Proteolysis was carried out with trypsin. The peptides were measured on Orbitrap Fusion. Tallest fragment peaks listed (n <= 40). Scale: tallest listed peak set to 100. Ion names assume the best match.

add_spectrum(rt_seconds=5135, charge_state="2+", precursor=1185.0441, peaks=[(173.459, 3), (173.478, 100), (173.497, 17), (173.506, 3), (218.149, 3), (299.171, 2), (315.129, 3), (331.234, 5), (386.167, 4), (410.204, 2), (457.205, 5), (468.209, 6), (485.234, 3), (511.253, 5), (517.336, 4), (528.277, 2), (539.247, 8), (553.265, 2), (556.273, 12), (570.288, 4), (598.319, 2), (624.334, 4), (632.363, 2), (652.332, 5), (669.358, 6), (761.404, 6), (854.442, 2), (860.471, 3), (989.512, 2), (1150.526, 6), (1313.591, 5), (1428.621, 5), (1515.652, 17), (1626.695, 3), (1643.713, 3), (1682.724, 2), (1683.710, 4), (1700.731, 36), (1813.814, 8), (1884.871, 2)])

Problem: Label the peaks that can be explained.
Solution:
ion	m/z
y2	218.149
y3	331.234
y5	517.336
y6	632.363
y7	761.404
y8	860.471
y9	989.512
y10	1150.526
y11	1313.591
y12	1428.621
y13	1515.652
y14	1643.713
y15	1700.731
y16	1813.814
y17	1884.871
b5	485.234
b6	556.273
b7	669.358
b9	854.442
y14-NH3	1626.695
y15-H2O	1682.724
y15-NH3	1683.710
b5-NH3	468.209
b6-NH3	539.247
b7-NH3	652.332
a6	528.277
int. NAI	299.171
int. AEN	315.129
int. AAEN	386.167

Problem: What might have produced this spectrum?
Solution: VAAENAIGQSDYC[+58.0055]EVEDSVLAK (prob. 99%)

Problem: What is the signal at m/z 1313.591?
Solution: The peak at m/z 1313.591 is assigned to y11, which represents the last 11 residues (YCEVEDSVLAK), charge 1+.

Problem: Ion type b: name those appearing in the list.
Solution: b5, b6, b7 and b9.

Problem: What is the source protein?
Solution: Titin (A0A480SN35), residues 8932 to 8953; number of other genes with the same peptide: 18.

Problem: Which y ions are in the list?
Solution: y2, y3, y5, y6, y7, y8, y9, y10, y11, y12, y13, y14, y15, y16 and y17.